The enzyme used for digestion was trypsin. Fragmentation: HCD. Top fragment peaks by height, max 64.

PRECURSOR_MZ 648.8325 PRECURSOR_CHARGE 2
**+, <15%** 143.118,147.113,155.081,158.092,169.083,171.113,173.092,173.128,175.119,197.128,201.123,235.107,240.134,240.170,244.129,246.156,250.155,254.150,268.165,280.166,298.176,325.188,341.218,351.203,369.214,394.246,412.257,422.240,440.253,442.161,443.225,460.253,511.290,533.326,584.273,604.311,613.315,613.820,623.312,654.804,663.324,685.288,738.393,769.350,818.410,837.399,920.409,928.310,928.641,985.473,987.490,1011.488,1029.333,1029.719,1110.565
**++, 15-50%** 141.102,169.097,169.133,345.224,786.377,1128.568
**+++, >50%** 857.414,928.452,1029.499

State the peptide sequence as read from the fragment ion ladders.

Neutral mass 1295.650 Da (precursor m/z 648.8325, 2+).

For the y series, read from the C-terminus and start from water plus a proton (19.018):
y1 175.119: +156.101 = R
y2 246.156: +71.037 = A
y3 345.224: +99.068 = V
y4 460.253: +115.029 = D
y5 623.312: +163.059 = Y
y6 786.377: +163.065 = Y
y7 857.414: +71.037 = A
y8 928.452: +71.038 = A
y9 1029.499: +101.047 = T
y10 1128.568: +99.069 = V
Remaining mass between the last y ion and MH+: 168.09 = a mass that would fit A + P

Start at 1.007 (a proton) and follow the b series from the N-terminus:
b2 169.097: +168.090 = a mass that would fit A + P
b3 268.165: +99.068 = V
b4 369.214: +101.049 = T
b5 440.253: +71.039 = A
b6 511.290: +71.037 = A

Together the steps give [gap 168.090]VTAAYYDVAR, with each open stretch written as its mass.

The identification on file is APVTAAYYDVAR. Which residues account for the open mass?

168.090: AP, 168.090 by calculation
Total: 1295.651 Da calculated, 1295.650 Da from the precursor.

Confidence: 99%
Fragment matches: a2 = 141.102; internal VA-CO = 143.118; internal TA-H2O = 155.081; y1-NH3 = 158.092; b2 = 169.097; internal PV-CO = 169.133; internal VA = 171.113; internal TA = 173.092; internal VT-CO = 173.128; y1 = 175.119; internal PV = 197.128; internal VT = 201.123; internal AY = 235.107; a3 = 240.170; internal TAA = 244.129; y2 = 246.156; b3-H2O = 250.155; b3 = 268.165; internal PVT-H2O = 280.166; internal PVT = 298.176; a4 = 341.218; y3 = 345.224; b4-H2O = 351.203; b4 = 369.214; a5 = 412.257; b5-H2O = 422.240; b5 = 440.253; internal YYD = 442.161; y4-NH3 = 443.225; y4 = 460.253; b6 = 511.290; y11-H2O^2 = 604.311; y11^2 = 613.315; y5 = 623.312; y6-NH3 = 769.350; y6 = 786.377; y7 = 857.414; y8 = 928.452; y9-H2O = 1011.488; y9 = 1029.499; y10-H2O = 1110.565; y10 = 1128.568